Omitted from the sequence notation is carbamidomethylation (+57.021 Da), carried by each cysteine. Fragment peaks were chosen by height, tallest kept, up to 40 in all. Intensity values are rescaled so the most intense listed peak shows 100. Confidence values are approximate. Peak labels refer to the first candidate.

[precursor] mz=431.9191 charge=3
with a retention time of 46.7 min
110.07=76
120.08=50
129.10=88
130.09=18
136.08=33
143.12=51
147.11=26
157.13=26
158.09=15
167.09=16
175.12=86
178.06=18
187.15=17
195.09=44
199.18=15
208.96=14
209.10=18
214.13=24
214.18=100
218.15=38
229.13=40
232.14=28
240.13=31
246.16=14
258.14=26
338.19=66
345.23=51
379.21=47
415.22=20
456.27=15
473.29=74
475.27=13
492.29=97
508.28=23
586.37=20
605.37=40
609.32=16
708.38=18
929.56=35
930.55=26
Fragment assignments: y1 = 175.12 | y2 = 232.14 | y3 = 345.23 | y4 = 473.29 | y5 = 586.37 | y8 = 929.56 | b6 = 609.32 | b7 = 708.38 | b9 2+ = 475.27 | y1-NH3 = 158.09 | y4-NH3 = 456.27 | a2 = 143.12 | H immonium = 110.07 | F immonium = 120.08
Putative IDs:
1) AVGHPFVIQLGR (99%)
Monoisotopic mass: 1292.7353 Da | Matched intensity: 37% | Cleavages seen: 7 of 11 | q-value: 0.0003 | Species: Bos taurus | Neutral mass: 1292.735 Da | Residues the ladder does not order: A1-H4, P5-F6

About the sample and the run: Material from Bos taurus was analysed. Recorded for this sample: material: primary hepatocytes; treatment: BCAA supplementation (33% extra valine, leucine, isoleucine); medium: serum-free medium mimicking early postpartum plasma with 1 mM fatty acids; time: 72 h. Digest: trypsin. Tandem mass spectra were obtained on Q Exactive.